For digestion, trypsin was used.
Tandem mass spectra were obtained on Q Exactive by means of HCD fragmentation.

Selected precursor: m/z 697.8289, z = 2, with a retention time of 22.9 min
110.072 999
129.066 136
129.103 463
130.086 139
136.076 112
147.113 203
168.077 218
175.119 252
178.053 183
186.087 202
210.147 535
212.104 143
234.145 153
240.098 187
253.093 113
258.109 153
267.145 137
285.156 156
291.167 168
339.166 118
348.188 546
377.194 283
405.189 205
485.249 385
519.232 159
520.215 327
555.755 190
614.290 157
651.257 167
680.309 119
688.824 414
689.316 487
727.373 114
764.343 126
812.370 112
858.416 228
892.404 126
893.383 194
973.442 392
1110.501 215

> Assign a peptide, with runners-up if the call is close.
QGVHDMLEHGGSK
Match probability: 0.99

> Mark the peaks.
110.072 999 imm. H
129.066 136 ?
129.103 463 y1-H2O
130.086 139 y1-NH3
136.076 112 ?
147.113 203 y1
168.077 218 b2-H2O
175.119 252 ?
178.053 183 ?
186.087 202 b2
210.147 535 ?
212.104 143 ?
234.145 153 y2
240.098 187 ?
253.093 113 int HD
258.109 153 ?
267.145 137 b3-H2O
285.156 156 b3
291.167 168 y3
339.166 118 ?
348.188 546 y4
377.194 283 ?
405.189 205 b4-NH3
485.249 385 y5
519.232 159 b5-H2O
520.215 327 b5-NH3
555.755 190 y10²⁺
614.290 157 y6
651.257 167 b6-NH3
680.309 119 ?
688.824 414 parent-H2O²⁺
689.316 487 parent-NH3²⁺
727.373 114 y7
764.343 126 b7-NH3
812.370 112 ?
858.416 228 y8
892.404 126 b8-H2O
893.383 194 b8-NH3
973.442 392 y9
1110.501 215 y10

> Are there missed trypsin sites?
None present.

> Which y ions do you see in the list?
y1, y2, y3, y4, y5, y6, y7, y8, y9 and y10.

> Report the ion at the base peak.
At m/z 110.072 the ion is imm. H, which denotes the immonium ion of histidine.

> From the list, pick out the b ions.
b2 and b3.